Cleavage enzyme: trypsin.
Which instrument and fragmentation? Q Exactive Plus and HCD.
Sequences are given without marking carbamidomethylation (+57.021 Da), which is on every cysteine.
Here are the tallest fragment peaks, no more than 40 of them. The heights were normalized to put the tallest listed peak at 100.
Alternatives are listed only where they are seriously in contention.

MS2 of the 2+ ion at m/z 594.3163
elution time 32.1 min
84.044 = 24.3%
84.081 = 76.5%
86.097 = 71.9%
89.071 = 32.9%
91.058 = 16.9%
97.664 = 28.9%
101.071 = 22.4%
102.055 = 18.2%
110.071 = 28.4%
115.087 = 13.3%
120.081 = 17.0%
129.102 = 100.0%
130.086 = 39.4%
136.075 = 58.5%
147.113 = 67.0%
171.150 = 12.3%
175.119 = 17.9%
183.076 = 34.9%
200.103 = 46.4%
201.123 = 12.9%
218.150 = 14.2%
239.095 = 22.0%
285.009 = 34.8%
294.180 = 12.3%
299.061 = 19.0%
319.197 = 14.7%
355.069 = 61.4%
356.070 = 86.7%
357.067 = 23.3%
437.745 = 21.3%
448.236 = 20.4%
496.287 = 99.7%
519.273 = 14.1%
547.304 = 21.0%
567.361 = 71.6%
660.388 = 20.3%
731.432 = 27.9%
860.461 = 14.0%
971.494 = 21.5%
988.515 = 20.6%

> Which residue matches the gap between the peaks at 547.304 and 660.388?
The residue matching the gap of 113.084 is leucine or isoleucine (L/I), residue mass 113.084.

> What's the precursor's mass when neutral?
A neutral mass of 1186.618 Da follows from (m/z − 1.00728) × 2.

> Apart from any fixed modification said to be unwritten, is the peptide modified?
Modifications to report: none.

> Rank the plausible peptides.
1. AQQEALVETAK [0.99]

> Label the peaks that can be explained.
147.113 y1+ +K | 218.150 y2+ +A | 319.197 y3+ +T | 448.236 y4+ +E | 547.304 y5+ +V | 660.388 y6+ +L | 731.432 y7+ +A | 860.461 y8+ +E | 988.515 y9+ +Q | 200.103 b2+ +AQ | 129.102 y1-H2O+ | 130.086 y1-NH3+ | 201.123 y2-NH3+ | 971.494 y9-NH3+ | 183.076 b2-NH3+ | 84.044 imm E-H2O | 84.081 imm K-NH3 | 86.097 imm L/I | 101.071 imm Q | 102.055 imm E

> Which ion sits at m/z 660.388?
mz=660.388; ion=y6+; description=the last 6 residues (LVETAK), charge 1+

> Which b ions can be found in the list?
b2.